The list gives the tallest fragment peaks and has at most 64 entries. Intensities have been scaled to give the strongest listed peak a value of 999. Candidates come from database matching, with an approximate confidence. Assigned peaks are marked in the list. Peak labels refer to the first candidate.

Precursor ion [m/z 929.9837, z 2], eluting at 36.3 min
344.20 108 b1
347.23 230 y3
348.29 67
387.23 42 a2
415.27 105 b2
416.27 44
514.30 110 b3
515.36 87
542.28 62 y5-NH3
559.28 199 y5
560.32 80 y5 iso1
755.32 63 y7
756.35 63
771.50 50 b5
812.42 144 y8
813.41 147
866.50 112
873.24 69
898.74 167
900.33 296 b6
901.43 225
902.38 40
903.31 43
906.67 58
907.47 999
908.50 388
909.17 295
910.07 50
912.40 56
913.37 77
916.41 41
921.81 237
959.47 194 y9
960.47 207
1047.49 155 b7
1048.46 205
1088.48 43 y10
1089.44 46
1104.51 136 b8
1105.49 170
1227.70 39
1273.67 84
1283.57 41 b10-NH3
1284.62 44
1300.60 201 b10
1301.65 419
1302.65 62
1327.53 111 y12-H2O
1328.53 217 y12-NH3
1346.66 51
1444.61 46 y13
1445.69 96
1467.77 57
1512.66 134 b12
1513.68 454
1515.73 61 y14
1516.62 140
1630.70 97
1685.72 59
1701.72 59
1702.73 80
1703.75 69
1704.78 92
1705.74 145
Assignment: (+229.16)-NAVT(+27.99)QEFGPVPDTAR
ID confidence: high
Theoretical neutral mass: 1857.9424 Da
Intensity explained: 32%
Bonds covered: 9 of 14
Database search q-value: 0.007
Source protein: Aconitate hydratase, mitochondrial (Aco2, Q99KI0)
Protein positions: 634-648
Taxon: Mus musculus
Neutral mass: 1857.953 Da
Residues the ladder does not order: T4-Q5, P9-V10, P11-D12, T13-R15

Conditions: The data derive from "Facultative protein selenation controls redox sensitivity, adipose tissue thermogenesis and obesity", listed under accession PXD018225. Species: Mus musculus. Tissue homogenized with TCEP and iodoacetamide or NEM alkylation, LysC/trypsin digestion, C18 SPE; nanoLC C18 180 min gradient, data-dependent MS/MS on Orbitrap (Fusion/Velos), some experiments with TMT SPS-MS3 quantitation. The protease used was trypsin. Spectra were acquired by CID fragmentation; the instrument was LTQ Orbitrap Velos. Expect fragment mass errors of up to 0.5 m/z.